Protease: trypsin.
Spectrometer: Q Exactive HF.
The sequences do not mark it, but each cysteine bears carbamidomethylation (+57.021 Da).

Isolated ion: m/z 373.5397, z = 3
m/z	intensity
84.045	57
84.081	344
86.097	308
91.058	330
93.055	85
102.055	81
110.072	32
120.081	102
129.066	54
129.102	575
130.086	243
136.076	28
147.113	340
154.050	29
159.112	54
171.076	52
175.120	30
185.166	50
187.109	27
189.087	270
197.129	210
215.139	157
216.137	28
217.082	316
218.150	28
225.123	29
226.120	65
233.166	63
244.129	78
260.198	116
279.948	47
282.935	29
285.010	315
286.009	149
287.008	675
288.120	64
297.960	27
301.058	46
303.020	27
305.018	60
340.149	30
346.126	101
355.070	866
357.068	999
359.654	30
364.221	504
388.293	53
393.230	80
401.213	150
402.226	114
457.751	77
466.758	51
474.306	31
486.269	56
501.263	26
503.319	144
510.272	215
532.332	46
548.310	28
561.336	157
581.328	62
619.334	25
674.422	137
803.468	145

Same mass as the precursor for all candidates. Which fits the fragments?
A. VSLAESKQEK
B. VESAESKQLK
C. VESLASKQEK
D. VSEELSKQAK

Answer: D (VSEELSKQAK).

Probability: 99%
Assignments: 84.045 imm. E-H2O | 84.081 imm. K-NH3 | 86.097 imm. L/I | 102.055 imm. E | 129.102 y(1)-H2O | 130.086 y(1)-NH3 | 147.113 y(1) | 159.112 a(2) | 187.109 b(2) | 218.150 y(2) | 393.230 y(7)-H2O++ | 457.751 y(8)-H2O++ | 466.758 y(8)++ | 474.306 y(4) | 501.263 y(9)-H2O++ | 510.272 y(9)++ | 561.336 y(5) | 674.422 y(6) | 803.468 y(7)